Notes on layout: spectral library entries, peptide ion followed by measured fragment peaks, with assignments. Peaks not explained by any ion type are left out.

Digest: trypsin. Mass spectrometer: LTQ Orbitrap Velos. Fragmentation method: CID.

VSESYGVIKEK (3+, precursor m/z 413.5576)
129.102 2 y(1)-H2O+
147.113 3 y(1)+
159.112 8 a(2)+
185.165 2 internal VI-CO
187.107 13 b(2)+
213.159 2 internal VI
298.138 2 b(3)-H2O+
403.180 2 b(4)+
462.262 11 y(8)++
517.778 8 y(9)-H2O++
526.783 94 y(9)++
561.294 8 y(10)-H2O++
570.299 100 y(10)++
Probability: 85%

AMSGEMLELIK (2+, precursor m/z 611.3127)
175.089 4 a(2)+
203.084 7 b(2)+
260.196 8 y(2)+
290.117 5 b(3)+
329.128 3 b(4)-H2O+
356.218 2 internal LEL
373.279 15 y(3)+
458.170 9 b(5)-H2O+
476.180 10 b(5)+
501.269 69 y(9)-H2O++
502.320 33 y(4)+
510.275 21 y(9)++
566.790 5 y(10)-H2O++
575.794 4 y(10)++
589.209 8 b(6)-H2O+
602.307 3 precursor-H2O++
702.298 5 b(7)-H2O+
720.305 17 b(7)+
746.447 27 y(6)+
831.336 2 b(8)-H2O+
849.345 7 b(8)+
875.488 7 y(7)+
932.510 18 y(8)+
944.426 3 b(9)-H2O+
962.428 10 b(9)+
1001.532 5 y(9)-H2O+
1019.543 100 y(9)+
1057.503 10 b(10)-H2O+
1075.515 45 b(10)+
Probability: 99%

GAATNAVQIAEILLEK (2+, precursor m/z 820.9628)
389.238 31 y(3)+
468.220 11 b(6)-H2O+
469.203 16 b(6)-NH3+
486.228 12 b(6)+
502.323 51 y(4)+
567.289 13 b(7)-H2O+
568.271 31 b(7)-NH3+
585.299 23 b(7)+
615.407 23 y(5)+
713.356 15 b(8)+
721.415 12 y(13)++
721.922 15 y(13)++ isotope
744.451 32 y(6)+
808.434 10 b(9)-H2O+
897.478 13 b(10)+
928.571 36 y(8)+
1026.513 12 b(11)+
1056.629 100 y(9)+
1122.576 9 b(12)-NH3+
1139.602 26 b(12)+
1155.700 60 y(10)+
1226.739 21 y(11)+
1235.660 7 b(13)-NH3+
1252.687 23 b(13)+
1494.820 11 b(15)+
Probability: 99%